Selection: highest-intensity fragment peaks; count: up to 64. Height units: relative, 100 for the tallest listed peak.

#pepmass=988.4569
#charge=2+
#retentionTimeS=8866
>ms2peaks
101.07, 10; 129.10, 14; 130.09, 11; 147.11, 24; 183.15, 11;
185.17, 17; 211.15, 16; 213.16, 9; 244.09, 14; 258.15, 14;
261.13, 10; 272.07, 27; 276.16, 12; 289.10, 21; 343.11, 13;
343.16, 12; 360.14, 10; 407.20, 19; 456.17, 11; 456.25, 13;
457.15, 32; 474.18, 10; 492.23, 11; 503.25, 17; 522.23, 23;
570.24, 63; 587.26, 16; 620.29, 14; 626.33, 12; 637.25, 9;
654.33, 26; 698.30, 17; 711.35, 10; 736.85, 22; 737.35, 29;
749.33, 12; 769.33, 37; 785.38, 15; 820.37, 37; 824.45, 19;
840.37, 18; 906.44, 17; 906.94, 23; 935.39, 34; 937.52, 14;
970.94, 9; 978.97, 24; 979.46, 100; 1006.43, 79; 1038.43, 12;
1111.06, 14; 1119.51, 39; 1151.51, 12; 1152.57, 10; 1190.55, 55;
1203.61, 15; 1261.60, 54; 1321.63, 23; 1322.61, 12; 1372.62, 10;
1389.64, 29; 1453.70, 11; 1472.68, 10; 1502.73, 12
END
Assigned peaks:
* 979.46 = parent-H2O++
* 1006.43 = y9+
* 570.24 = b5-NH3+
* 1190.55 = y11+
* 1261.60 = y12+
* 1119.51 = y10+
* 820.37 = y7+
* 769.33 = b7-NH3+
* 935.39 = y8+
* 457.15 = b4-NH3+
* 1389.64 = y13+
* 272.07 = b2-NH3+
* 289.10 = b2+
* 840.37 = b8-NH3+
* 698.30 = b6-NH3+
* 587.26 = b5+
* 620.29 = y5+
* 343.11 = b3-NH3+
* 1502.73 = y14+
* 749.33 = y6+
* 492.23 = y4+
* 456.17 = b4-H2O+
* 360.14 = b3+
* 1372.62 = y13-NH3+
* 101.07 = a1+
* 474.18 = b4+
Ranked matches:
1. QC[Carbamidomethyl]ANLQAAIADAEQRGEM: high, 99%
Mods: carbamidomethylation on C2 | Formula: C78H130N26O30S2 | Precursor mass error: +5.3 ppm | Precursor neutral mass: 1974.899 Da

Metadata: The analysed material came from Homo sapiens. Experimental condition: material: colorectal tissue, microdissected cells (FFPE); clinical group: adenoma. MS/MS fragmentation: HCD.